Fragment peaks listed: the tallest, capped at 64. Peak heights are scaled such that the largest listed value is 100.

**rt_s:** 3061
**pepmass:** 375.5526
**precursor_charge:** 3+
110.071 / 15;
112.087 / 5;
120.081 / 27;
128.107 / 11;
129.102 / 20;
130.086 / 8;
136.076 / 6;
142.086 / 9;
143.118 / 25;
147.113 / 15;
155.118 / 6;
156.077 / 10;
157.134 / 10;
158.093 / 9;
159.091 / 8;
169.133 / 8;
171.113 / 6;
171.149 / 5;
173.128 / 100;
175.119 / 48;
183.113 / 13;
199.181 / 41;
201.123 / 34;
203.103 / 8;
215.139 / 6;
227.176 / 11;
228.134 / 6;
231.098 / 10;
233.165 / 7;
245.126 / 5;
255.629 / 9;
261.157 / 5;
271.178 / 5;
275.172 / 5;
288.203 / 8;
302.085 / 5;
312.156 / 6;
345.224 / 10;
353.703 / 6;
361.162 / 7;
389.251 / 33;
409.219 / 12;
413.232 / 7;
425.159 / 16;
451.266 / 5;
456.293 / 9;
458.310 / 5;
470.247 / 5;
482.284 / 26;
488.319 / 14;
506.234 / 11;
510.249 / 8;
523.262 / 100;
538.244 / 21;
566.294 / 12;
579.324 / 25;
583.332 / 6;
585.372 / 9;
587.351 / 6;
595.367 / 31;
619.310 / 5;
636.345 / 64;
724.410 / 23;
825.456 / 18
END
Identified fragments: y1 (156.077); y4 (482.284); y5 (595.367); y6 (724.410); y7 (825.456); y7 2+ (413.232); b2 (201.123); y6-H2O 2+ (353.703); b2-H2O (183.113); a2 (173.128); H immonium (110.071); R-NH3 immonium (112.087)
Match: TVVTELGLRH, very strong
PTMs: none; Elemental formula: C49H85N15O15; Calculated mass: 1123.6350 Da; Matched intensity: 28%; Bond coverage: 6 of 9; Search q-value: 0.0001; Observed mass: 1123.636 Da

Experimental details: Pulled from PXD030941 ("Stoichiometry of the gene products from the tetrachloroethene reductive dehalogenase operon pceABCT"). The sample was taken from Dehalobacter restrictus. Protein digestion was performed with trypsin. Instrument and fragmentation method: Orbitrap Exploris 480, HCD.